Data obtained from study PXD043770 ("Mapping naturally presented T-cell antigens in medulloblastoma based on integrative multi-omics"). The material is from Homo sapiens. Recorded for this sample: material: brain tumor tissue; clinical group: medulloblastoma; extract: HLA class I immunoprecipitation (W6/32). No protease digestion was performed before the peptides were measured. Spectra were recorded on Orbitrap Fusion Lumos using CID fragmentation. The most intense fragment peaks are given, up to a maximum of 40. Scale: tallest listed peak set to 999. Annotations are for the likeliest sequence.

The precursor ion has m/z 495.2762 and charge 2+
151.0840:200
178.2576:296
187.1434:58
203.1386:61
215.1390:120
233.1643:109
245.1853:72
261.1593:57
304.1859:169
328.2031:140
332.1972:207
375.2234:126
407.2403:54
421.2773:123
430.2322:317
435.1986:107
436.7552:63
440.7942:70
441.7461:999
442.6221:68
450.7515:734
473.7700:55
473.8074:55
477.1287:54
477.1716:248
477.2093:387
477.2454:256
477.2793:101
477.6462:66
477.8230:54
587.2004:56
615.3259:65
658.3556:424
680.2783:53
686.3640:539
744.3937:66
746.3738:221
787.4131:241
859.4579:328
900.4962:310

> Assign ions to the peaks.
m/z 203.1386: y2
m/z 304.1859: y3
m/z 375.2234: y4
m/z 658.3556: y6
m/z 261.1593: b2
m/z 332.1972: b3
m/z 615.3259: b5
m/z 686.3640: b6
m/z 787.4131: b7
m/z 900.4962: b8
m/z 233.1643: a2

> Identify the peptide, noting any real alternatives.
- FLAPWATIA	0.99

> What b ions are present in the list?
b2, b3, b5, b6, b7 and b8.